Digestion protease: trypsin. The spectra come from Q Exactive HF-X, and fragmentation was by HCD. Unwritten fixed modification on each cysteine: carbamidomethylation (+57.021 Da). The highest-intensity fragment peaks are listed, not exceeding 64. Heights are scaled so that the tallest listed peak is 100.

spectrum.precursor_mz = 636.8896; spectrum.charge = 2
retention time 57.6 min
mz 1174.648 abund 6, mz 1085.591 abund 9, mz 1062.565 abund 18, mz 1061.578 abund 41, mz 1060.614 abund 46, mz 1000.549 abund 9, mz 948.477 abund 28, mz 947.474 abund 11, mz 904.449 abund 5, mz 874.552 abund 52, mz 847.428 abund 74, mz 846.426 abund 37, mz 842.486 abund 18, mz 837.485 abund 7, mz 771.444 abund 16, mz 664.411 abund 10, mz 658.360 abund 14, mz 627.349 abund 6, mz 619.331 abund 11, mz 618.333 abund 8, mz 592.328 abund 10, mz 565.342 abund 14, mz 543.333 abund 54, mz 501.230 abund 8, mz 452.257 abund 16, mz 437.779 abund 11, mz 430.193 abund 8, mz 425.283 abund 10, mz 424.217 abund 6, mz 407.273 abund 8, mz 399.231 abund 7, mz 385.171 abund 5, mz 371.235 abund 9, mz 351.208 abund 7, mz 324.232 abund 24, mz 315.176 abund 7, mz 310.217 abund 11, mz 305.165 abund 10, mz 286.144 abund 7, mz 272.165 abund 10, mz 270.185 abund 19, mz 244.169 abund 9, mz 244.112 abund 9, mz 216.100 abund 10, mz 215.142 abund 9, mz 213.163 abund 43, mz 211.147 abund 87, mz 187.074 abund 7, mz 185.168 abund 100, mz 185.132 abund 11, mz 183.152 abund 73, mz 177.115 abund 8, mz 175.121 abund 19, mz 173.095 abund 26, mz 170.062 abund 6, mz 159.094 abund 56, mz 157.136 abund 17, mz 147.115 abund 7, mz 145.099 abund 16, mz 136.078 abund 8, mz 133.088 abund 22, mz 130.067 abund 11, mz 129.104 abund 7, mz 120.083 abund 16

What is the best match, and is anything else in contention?
LVGEPLVLTFGK
Confidence in the match: 99%
Alternatives: n/a

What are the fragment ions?
147.115 (y(1)+ +K), 351.208 (y(3)+ +FG), 452.257 (y(4)+ +T), 565.342 (y(5)+ +L), 664.411 (y(6)+ +V), 874.552 (y(8)+ +PL), 437.779 (y(8)++), 1060.614 (y(10)+ +GE), 213.163 (b(2)+ +LV), 270.185 (b(3)+ +G), 399.231 (b(4)+ +E), 129.104 (y(1)-H2O+), 185.168 (a(2)+), 371.235 (a(4)+), 286.144 (int VGE), 310.217 (int PLV), 120.083 (imm(F))

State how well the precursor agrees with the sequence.
Using the theoretical m/z of 636.8817, one obtains an error of +12.3 ppm.

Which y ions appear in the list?
y1, y3, y4, y5, y6, y8 and y10.

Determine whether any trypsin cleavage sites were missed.
Zero missed sites.

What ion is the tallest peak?
It is a(2)+ at m/z 185.168: the first 2 residues (LV), charge 1+, minus CO.